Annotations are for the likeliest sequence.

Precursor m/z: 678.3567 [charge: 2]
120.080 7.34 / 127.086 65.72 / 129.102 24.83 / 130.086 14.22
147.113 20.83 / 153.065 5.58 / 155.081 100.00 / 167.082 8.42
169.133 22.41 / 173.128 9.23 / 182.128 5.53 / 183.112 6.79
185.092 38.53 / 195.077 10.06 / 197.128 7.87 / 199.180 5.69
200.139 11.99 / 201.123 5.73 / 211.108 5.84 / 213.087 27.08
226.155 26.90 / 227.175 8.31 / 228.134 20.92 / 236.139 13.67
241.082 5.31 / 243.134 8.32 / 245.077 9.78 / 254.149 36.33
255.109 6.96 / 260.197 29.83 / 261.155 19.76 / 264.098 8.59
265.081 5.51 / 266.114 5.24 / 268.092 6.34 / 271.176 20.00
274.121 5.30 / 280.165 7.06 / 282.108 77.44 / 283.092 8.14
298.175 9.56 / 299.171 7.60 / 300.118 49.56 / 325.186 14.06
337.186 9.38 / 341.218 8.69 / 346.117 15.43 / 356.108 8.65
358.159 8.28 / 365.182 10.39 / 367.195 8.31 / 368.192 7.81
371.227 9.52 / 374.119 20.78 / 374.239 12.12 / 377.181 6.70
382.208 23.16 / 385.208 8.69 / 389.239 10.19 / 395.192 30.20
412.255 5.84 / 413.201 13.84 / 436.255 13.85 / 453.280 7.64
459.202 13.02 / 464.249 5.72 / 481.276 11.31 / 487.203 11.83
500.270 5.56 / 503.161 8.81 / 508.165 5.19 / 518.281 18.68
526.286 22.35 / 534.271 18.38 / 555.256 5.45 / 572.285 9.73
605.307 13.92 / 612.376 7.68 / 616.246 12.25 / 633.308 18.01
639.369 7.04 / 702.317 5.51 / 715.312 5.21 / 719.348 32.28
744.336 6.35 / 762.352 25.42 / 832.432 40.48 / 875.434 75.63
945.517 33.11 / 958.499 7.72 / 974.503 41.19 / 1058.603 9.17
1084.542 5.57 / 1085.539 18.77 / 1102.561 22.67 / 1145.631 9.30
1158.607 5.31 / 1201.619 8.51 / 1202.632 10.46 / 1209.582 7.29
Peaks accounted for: 147.113 [y1 +K]; 260.197 [y2 +L]; 389.239 [y3 +E]; 518.281 [y4 +E]; 633.308 [y5 +D]; 762.352 [y6 +E]; 875.434 [y7 +L]; 974.503 [y8 +V]; 1102.561 [y9 +Q]; 1201.619 [y10 +V]; 155.081 [b2 +GP]; 254.149 [b3 +V]; 382.208 [b4 +Q]; 481.276 [b5 +V]; 129.102 [y1-H2O]; 130.086 [y1-NH3]; 371.227 [y3-H2O]; 500.270 [y4-H2O]; 744.336 [y6-H2O]; 1084.542 [y9-H2O]; 1085.539 [y9-NH3]; 236.139 [b3-H2O]; 365.182 [b4-NH3]; 464.249 [b5-NH3]; 127.086 [a2]; 226.155 [a3]; 453.280 [a5]; 325.186 [int(PVQ)]; 341.218 [int(QVL)]; 356.108 [int(EDE-H2O)]; 358.159 [int(LED)]; 374.119 [int(EDE)]; 487.203 [int(LEDE)]; 503.161 [int(EDEE)]; 1202.632 [y10 13C]
Assignment: GPVQVLEDEELK - 99%
Molecular formula: C59H98N14O22; Theoretical neutral mass: 1354.6980 Da; Intensity explained: 46%; Backbone bonds with an ion: 10 of 11; Protein match: Methanethiol oxidase (SELENBP1, Q13228); Residues: 359-370; Residues the ladder does not order: G1-P2

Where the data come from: The analysed material came from Homo sapiens. Conditions of this sample: clinical group: histologically normal; time: adult; material: prostate; extract: basic reversed-phase peptide fractionation; method: basic reversed-phase fractionation, LTQ Orbitrap Elite; fraction: 17. Fragmentation used: HCD.